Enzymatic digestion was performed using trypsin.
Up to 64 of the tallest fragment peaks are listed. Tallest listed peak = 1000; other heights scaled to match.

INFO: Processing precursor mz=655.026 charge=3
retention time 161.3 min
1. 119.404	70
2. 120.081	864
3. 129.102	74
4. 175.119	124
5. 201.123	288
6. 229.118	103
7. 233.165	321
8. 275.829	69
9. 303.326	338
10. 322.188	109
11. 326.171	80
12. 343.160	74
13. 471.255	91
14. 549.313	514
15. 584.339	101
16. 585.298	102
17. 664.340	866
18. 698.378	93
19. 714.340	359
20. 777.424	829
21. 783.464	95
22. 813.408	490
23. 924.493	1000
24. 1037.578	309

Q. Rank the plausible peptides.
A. DVNKQEVLLFIDNIFR (confidence 99%)

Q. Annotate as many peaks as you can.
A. y1 175.119; y2 322.188; y4 549.313; y5 664.340; y6 777.424; y7 924.493; y8 1037.578; b5 585.298; b6 714.340; b7 813.408; EV-CO internal 201.123; EV internal 229.118; IDN internal 343.160; immonium F 120.081

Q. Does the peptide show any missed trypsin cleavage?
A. 1 missed, following K4.

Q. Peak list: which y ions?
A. y1, y2, y4, y5, y6, y7 and y8.

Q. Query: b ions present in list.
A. b5, b6 and b7.